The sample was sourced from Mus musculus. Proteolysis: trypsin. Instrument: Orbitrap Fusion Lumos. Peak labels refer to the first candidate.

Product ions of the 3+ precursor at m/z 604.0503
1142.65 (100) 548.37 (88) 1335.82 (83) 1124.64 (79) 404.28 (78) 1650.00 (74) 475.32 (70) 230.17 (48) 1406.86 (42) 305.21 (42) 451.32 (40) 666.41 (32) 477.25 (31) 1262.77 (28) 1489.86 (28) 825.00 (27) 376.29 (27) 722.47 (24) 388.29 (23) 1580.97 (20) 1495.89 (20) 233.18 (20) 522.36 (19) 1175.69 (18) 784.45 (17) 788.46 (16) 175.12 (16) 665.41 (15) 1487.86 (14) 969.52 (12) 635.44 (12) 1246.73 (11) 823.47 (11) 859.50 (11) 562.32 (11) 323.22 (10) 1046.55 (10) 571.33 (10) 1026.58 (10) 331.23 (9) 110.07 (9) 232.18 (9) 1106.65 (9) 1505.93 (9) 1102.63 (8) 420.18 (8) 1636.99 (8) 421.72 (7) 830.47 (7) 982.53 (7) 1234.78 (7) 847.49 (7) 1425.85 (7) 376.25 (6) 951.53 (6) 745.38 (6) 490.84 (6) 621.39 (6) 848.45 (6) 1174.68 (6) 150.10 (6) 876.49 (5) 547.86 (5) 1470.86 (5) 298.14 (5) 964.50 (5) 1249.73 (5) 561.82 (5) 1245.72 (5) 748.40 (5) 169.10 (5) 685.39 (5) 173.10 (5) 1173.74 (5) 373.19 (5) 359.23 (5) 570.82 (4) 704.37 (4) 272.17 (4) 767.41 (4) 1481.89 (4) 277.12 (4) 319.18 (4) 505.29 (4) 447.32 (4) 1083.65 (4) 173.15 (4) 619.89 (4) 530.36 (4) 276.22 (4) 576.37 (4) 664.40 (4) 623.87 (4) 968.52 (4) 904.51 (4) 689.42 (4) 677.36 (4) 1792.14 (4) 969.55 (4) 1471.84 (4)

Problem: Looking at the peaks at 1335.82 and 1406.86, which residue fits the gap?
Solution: The distance between the peaks is 71.04, which fits the residue mass of alanine (A), 71.04.

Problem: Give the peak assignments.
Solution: 451.32 is y1 +K(tmtpro); 548.37 is y2 +P; 490.84 is y3 2+ +K(tmtpro); 547.86 is y4 2+ +N; 619.89 is y6 2+ +GS; 1335.82 is y7 +P; 1406.86 is y8 +A; 404.28 is b1 +(tmtpro)-V; 475.32 is b2 +A; 830.47 is b6; 1262.77 is b7 +K(tmtpro); 530.36 is y2-H2O; 376.29 is a1; 447.32 is a2; 1234.78 is a7; 788.46 is int. PGSNK(tmtpro); 305.21 is intact tag

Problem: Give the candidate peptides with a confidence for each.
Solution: (tmtpro)-VAPGSNK(tmtpro)PK(tmtpro), probability 0.99

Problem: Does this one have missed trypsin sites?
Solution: No site was missed.

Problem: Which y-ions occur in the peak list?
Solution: y1, y2, y3, y4, y6, y7 and y8.

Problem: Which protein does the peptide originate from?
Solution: Splicing factor, arginine/serine-rich 19 (Scaf1, Q5U4C3), residues 837 to 845.

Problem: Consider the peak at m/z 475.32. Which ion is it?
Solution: The ion at m/z 475.32 is b2, corresponding to the first 2 residues (VA), charge 1+.